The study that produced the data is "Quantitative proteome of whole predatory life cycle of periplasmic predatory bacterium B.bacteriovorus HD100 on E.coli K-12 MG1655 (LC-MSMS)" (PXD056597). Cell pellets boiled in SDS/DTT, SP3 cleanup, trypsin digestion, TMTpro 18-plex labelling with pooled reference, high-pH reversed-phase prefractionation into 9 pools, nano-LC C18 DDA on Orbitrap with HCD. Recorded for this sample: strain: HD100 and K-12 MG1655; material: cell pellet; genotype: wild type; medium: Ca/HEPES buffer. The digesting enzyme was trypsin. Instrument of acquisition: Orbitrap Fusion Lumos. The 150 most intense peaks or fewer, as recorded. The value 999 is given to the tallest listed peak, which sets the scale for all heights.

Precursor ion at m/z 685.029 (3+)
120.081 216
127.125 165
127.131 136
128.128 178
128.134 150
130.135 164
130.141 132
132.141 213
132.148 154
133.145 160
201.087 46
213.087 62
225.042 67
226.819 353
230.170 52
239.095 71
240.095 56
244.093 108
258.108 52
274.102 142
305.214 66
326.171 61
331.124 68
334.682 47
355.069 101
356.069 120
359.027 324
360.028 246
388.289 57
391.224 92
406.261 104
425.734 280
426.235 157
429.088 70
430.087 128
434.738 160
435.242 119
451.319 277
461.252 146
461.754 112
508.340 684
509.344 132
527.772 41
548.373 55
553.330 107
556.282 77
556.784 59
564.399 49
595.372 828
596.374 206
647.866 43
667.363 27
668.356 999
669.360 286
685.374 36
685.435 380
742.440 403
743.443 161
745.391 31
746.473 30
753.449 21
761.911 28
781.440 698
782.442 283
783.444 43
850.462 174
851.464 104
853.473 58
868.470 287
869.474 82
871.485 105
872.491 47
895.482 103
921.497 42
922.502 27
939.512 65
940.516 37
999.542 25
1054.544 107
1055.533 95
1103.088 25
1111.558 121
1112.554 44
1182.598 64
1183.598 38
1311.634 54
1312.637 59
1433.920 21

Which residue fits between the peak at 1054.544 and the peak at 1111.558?
Measured gap 57.014 versus residue mass 57.021: a match to glycine (G).

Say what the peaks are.
- 451.319: y1
- 508.340: y2
- 595.372: y3
- 742.440: y4
- 871.485: y5
- 999.542: y7
- 406.261: b1
- 553.330: b2
- 668.356: b3
- 781.440: b4
- 868.470: b5
- 939.512: b6
- 1054.544: b7
- 1111.558: b8
- 1182.598: b9
- 1311.634: b10
- 853.473: y5-H2O
- 850.462: b5-H2O
- 921.497: b6-H2O
- 753.449: a4
- 201.087: internal AE
- 244.093: internal ADG
- 258.108: internal GAE
- 274.102: internal SAD
- 331.124: internal SADG
- 120.081: immonium F
- 305.214: whole tag
- 127.125: reporter
- 127.131: reporter
- 128.128: reporter
- 128.134: reporter
- 130.135: reporter
- 130.141: reporter
- 132.141: reporter
- 132.148: reporter
- 133.145: reporter
- 509.344: y2 M+1
- 596.374: y3 M+1
- 669.360: b3 M+1
- 743.443: y4 M+1
- 782.442: b4 M+1
- 783.444: b4 M+2
- 851.464: b5-H2O M+1
- 869.474: b5 M+1
- 872.491: y5 M+1
- 922.502: b6-H2O M+1
- 940.516: b6 M+1
- 1112.554: b8 M+1
- 1183.598: b9 M+1
- 1312.637: b10 M+1

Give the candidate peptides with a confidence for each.
[+304.2071]-TFDISADGAEFSGK[+304.2071]
Probability: 0.99
Alternatives: none

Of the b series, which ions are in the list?
b1, b2, b3, b4, b5, b6, b7, b8, b9 and b10.

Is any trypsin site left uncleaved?
No site was missed.